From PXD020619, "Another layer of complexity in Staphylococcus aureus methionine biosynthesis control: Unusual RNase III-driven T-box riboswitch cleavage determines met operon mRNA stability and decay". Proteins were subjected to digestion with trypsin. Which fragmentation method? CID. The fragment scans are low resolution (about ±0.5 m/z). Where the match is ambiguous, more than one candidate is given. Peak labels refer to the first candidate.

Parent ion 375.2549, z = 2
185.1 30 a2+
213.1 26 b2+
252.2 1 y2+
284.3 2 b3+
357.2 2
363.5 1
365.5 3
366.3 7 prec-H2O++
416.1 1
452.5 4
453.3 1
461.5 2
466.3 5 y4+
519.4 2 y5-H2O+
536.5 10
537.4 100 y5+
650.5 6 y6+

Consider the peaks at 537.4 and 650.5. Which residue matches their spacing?
Taking the difference yields 113.1, in agreement with leucine or isoleucine (L/I), residue mass 113.1.

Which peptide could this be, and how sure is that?
VIATLPK[Label:13C(6)15N(2)]
Posterior probability: 99%

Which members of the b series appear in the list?
b2 and b3.

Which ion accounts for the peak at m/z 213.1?
m/z 213.1: b2+, the first 2 residues (VI), charge 1+.

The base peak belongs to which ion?
m/z 537.4 is labelled y5+, which refers to the last 5 residues (ATLPK), charge 1+.